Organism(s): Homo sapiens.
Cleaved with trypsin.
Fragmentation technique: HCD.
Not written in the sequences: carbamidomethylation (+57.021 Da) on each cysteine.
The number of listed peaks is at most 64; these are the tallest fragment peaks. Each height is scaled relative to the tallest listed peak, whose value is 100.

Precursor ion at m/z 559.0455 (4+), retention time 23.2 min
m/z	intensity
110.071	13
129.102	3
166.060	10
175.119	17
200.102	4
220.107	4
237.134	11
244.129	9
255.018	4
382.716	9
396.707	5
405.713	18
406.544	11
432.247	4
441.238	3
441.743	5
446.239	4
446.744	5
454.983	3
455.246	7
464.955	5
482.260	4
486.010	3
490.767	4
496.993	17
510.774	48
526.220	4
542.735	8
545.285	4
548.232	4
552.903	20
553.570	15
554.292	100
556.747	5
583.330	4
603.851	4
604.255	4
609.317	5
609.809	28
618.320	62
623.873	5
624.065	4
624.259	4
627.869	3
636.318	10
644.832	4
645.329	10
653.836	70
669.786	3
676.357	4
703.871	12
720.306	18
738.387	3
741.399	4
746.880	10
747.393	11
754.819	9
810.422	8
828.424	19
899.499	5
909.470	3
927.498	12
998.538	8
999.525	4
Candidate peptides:
  GLRQQGTSVAQSGAQAPGRAHR (99%)
Mods: none; Mass error: -2.5 ppm; Matched intensity: 69%; Bonds covered: 12 of 21; Protein: DNA-binding protein REPIN1 (REPIN1, Q9BWE0); Stretches of unproven order: G1-R3, G6-T7, A16-H21
Fragment matches: 110.07 (imm(H)); 175.12 (y1); 200.10 (int. AQ); 382.72 (y7^2); 405.71 (b8-H2O^2); 446.74 (y8^2); 455.25 (b9-H2O^2); 482.26 (y9^2); 490.77 (b10-H2O^2); 510.77 (y10^2); 545.29 (y11-H2O^2); 554.29 (y11^2); 583.33 (b5); 609.32 (y12-H2O^2); 609.81 (y12-NH3^2); 618.32 (y12^2); 636.32 (y19^3); 644.83 (y13-H2O^2); 645.33 (y13-NH3^2); 653.84 (y13^2); 676.36 (y6-NH3); 738.39 (y15-NH3^2); 741.40 (b7); 746.88 (y15^2); 747.39 (y7-NH3); 810.42 (b8-H2O); 828.42 (b8); 899.50 (a9); 927.50 (b9); 998.54 (b10)